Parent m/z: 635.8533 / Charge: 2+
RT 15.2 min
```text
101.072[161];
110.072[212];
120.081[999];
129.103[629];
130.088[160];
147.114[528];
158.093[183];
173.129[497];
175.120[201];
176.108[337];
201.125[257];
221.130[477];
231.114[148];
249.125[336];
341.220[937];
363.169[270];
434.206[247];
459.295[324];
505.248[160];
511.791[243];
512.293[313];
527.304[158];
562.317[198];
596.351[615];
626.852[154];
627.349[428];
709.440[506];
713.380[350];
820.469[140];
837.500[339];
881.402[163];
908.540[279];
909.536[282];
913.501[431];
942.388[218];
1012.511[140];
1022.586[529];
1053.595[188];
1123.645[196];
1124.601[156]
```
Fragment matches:
120.081	imm. F
129.103	y(1)-H2O
596.351	y(5)
1022.586	y(9)
147.114	y(1)
709.440	y(6)
221.130	a(2)
837.500	y(7)
249.125	b(2)
459.295	y(4)
512.293	y(9)++ iso1
909.536	y(8) iso1
908.540	y(8)
363.169	b(3)
434.206	b(4)
511.791	y(9)++
110.072	imm. H
562.317	y(10)++
101.072	imm. Q
130.088	y(1)-NH3
1124.601	b(10)
626.852	precursor-H2O++
231.114	b(2)-H2O
820.469	y(7)-NH3
Sequence: FTNAQIHAQIK
P(correct): 99%
Lower-ranked matches: none
PTMs: none; Theoretical neutral mass: 1269.6830 Da; Mass error: +7.1 ppm; Matched intensity: 63%; Backbone bonds with an ion: 8 of 10; Specificity: one end was not made by the enzyme; Order not fixed by the main ion series: A8-I10

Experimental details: The sample was taken from Desulfofundulus sp. TPOSR. Experimental condition: strain: TPOSR (DSM 110707); genome: GCF_011393055.1; material: cells; treatment: lactate (20 mM) as electron donor; time: mid-exponential phase. Digestion was done with trypsin. Peptides were fragmented with HCD and the spectra were recorded on Orbitrap Exploris 480.